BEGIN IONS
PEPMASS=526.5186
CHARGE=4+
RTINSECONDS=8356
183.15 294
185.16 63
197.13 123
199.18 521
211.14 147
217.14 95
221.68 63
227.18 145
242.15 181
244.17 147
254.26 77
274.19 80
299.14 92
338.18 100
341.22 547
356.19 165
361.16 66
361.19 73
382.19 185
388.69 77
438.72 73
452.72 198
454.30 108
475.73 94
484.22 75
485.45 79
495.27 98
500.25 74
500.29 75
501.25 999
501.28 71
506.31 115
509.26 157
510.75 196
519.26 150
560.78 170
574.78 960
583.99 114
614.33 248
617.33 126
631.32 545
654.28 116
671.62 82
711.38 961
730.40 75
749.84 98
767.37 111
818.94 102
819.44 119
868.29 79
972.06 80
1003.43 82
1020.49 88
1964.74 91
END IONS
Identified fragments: internal-PI-CO at 183.15 | internal-PI at 211.14 | a2 at 217.14 | internal-QL at 242.15 | y2 at 338.18 | y5 2+ at 356.19 | b3 at 382.19 | y3-NH3 at 484.22 | y3 at 501.25 | b9 2+ at 510.75 | b10 2+ at 574.78 | y4 at 614.33 | b11 2+ at 631.32 | y5 at 711.38 | b9 at 1020.49
Best candidate: LMHITDTHAQLMPIYYR
Match probability: 99%
Modified residues: none; Chemical formula: C95H147N25O25S2; Calculated mass: 2102.0441 Da; Source protein: Sulfur oxidation protein SoxB (soxB, Q8KDM5); Location: 77-93; Order not shown by the fragments: L1-H3, I4-A9, Y16-R17

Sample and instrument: Origin (species): Chlorobaculum tepidum TLS. The sample: material: whole cell lysate; time: 40 hours post incubation. Digestion: trypsin. How were the ions fragmented? By HCD.